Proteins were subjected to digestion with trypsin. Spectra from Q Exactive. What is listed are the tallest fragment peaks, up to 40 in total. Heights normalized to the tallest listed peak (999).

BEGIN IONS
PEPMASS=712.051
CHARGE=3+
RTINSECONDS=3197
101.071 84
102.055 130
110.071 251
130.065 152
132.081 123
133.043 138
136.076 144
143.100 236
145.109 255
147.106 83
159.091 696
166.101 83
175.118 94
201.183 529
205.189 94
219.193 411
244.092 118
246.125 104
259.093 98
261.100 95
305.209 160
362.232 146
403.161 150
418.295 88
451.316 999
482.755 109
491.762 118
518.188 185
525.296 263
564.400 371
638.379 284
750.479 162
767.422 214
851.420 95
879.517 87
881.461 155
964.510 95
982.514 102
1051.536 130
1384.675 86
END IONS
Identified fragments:
102.06  imm. E
133.04  imm. C(cam)
136.08  imm. Y
159.09  imm. W
244.09  int(EN)
305.21  tag ion
362.23  b1
403.16  int(C(cam)IE)
451.32  y1
525.30  b2
564.40  y2
638.38  b3
750.48  y3
767.42  b4
879.52  y4
881.46  b5
964.51  b6-H2O
982.51  b6
1384.68  b9
Best candidate: (itraq8)-GYLENTC(cam)IEWLK(itraq8) (confidence 99%)
Modified residues: an iTRAQ 8-plex tag on the N-terminus, carbamidomethylation on C7 and an iTRAQ 8-plex tag on K12
Elemental formula: C83[13C]14H152N22[15N]2O27S
Monoisotopic mass: 2133.1390 Da
Order not shown by the fragments: C7-I8